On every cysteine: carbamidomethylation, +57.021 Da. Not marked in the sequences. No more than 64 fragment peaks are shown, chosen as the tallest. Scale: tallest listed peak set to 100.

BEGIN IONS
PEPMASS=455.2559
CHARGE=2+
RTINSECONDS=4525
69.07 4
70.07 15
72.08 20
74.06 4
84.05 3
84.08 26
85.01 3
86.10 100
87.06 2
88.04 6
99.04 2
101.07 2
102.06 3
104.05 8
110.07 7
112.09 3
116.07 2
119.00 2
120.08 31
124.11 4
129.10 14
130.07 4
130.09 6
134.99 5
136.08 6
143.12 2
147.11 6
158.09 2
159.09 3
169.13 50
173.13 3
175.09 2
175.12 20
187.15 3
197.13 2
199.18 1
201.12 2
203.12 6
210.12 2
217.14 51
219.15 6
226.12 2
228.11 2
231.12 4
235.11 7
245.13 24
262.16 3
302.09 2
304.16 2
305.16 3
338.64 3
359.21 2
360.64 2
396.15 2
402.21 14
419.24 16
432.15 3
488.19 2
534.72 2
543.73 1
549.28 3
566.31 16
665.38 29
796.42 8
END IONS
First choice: IMVFPFR
Estimated confidence: very high, 99%
Could also be: none close
Precursor error: +3.3 ppm
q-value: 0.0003
Protein: Lipoprotein (KsCSTR_17730, Q1Q278)
Organism: Kuenenia stuttgartiensis
Order not shown by the fragments: P5-F6
Identified fragments: 70.07 [P immonium]; 72.08 [V immonium]; 86.10 [L/I immonium]; 104.05 [M immonium]; 112.09 [R-NH3 immonium]; 120.08 [F immonium]; 158.09 [y1-NH3]; 175.12 [y1]; 203.12 [internal MV-CO]; 217.14 [a2]; 231.12 [internal MV]; 245.13 [b2]; 305.16 [y2-NH3]; 402.21 [y3-NH3]; 419.24 [y3]; 549.28 [y4-NH3]; 566.31 [y4]; 665.38 [y5]; 796.42 [y6]

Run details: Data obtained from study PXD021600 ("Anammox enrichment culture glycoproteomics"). Species listed for the study: Candidatus Kuenenia stuttgartensis and Candidatus Brocadia sapporoensis. Experimental condition: material: enrichment culture biomass. The digest was prepared with trypsin. How were the spectra acquired? On Q Exactive, using HCD.